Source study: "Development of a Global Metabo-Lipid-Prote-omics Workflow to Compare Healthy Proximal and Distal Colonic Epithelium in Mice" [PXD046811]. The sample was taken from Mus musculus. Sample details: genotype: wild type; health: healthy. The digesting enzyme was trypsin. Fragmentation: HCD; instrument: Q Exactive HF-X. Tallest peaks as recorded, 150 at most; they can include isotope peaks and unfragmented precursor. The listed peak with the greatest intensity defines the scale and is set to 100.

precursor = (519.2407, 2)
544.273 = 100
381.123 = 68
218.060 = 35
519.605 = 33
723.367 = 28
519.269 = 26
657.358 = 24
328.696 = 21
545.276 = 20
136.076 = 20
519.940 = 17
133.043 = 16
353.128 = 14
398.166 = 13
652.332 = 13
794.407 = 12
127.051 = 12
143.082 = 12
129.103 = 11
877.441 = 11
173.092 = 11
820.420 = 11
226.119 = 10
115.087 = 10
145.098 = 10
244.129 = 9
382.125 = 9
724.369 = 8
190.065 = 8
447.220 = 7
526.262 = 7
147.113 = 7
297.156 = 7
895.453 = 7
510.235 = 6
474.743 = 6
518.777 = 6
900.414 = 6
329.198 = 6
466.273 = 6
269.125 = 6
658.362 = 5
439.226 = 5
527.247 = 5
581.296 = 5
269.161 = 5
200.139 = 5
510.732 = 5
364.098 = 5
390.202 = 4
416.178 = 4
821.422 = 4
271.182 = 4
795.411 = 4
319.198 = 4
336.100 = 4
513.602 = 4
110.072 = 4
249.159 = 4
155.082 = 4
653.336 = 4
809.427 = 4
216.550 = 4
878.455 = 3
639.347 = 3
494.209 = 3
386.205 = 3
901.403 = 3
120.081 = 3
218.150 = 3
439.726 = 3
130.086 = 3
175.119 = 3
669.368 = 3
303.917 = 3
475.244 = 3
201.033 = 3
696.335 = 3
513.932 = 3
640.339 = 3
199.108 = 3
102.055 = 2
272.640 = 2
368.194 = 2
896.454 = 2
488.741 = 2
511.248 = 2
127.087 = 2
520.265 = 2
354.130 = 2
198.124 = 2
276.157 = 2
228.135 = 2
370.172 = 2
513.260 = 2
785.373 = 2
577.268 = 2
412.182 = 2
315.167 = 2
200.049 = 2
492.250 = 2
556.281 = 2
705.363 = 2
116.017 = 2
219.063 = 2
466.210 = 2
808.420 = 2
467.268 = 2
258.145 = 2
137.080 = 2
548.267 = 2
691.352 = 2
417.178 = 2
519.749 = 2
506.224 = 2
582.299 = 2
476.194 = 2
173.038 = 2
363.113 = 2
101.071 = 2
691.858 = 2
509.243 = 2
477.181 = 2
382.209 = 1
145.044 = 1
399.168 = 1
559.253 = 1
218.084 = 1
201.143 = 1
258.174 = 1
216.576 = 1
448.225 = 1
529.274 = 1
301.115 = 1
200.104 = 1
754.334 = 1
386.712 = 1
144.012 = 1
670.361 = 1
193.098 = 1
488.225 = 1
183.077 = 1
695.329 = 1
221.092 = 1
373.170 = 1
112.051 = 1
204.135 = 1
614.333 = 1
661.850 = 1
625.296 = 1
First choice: C(cam)GYLPGNEK, 0.99
PTMs: carbamidomethylation on C1 | Formula: C44H68N12O15S | Matched intensity: 50% | Backbone bonds with an ion: 8 of 8 | Source protein: Proteasome activator complex subunit 2 (Psme2, P97372) | Stretches of unproven order: none
Peak assignments: 102.055 E immonium, 127.087 internal PG-CO, 129.103 y1-H2O, 130.086 y1-NH3, 133.043 a1, 136.076 Y immonium, 137.080 Y immonium isotope, 147.113 y1, 155.082 internal PG, 190.065 a2, 193.098 internal GY-CO, 200.049 b2-H2O, 218.060 b2, 219.063 b2 isotope, 221.092 internal GY, 258.145 y2-H2O, 269.125 internal PGN, 272.640 y5^2+, 276.157 y2, 301.115 internal GNE, 353.128 a3, 354.130 a3 isotope, 363.113 b3-H2O, 373.170 y3-NH3, 381.123 b3, 382.125 b3 isotope, 382.209 internal LPGN, 390.202 y3, 398.166 internal PGNE, 399.168 internal PGNE isotope, 439.226 y8^2+, 439.726 y8^2+ isotope, 447.220 y4, 448.225 y4 isotope, 466.210 a4, 476.194 b4-H2O, 494.209 b4, 510.235 precursor-H2O^2+, 526.262 y5-H2O, 527.247 y5-NH3, 544.273 y5, 545.276 y5 isotope, 639.347 y6-H2O, 657.358 y6, 658.362 y6 isotope, 820.420 y7, 821.422 y7 isotope, 877.441 y8